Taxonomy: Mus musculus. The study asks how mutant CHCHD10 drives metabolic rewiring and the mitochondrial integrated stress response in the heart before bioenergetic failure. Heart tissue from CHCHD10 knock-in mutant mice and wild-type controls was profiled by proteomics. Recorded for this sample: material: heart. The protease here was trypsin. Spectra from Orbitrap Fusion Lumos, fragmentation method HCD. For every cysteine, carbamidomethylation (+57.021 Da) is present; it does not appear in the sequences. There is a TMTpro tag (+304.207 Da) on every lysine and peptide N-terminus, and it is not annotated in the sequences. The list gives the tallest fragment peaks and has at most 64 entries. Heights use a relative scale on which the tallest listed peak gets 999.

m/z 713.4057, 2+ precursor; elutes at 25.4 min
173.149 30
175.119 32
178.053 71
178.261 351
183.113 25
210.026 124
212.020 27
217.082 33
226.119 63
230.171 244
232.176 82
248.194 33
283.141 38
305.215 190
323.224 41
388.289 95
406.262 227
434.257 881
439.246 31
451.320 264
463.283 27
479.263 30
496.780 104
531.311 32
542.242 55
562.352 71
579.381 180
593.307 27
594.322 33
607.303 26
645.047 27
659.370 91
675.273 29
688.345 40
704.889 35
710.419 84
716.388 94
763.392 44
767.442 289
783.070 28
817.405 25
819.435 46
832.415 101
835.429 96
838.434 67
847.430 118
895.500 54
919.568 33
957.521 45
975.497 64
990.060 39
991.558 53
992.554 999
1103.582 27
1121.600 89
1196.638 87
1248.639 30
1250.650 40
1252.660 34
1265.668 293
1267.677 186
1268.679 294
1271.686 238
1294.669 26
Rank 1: EPQGMQK
Posterior probability: 0.99
Modified residues: only the fixed ones; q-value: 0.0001; Source protein: Muscular LMNA-interacting protein (Mlip, Q5FW52); Position in protein: 109-115; Protein's organism: Mus musculus; Order not shown by the fragments: none
Labelled peaks: 451.320 (y1), 579.381 (y2), 710.419 (y3), 767.442 (y4), 895.500 (y5), 992.554 (y6), 496.780 (y6^2+), 434.257 (b1), 531.311 (b2), 659.370 (b3), 716.388 (b4), 847.430 (b5), 975.497 (b6), 562.352 (y2-NH3), 406.262 (a1), 819.435 (a5), 704.889 (precursor-NH3^2+), 226.119 (int(PQ)), 283.141 (int(PQG)), 542.242 (int(PQGMQ)), 305.215 (tag ion)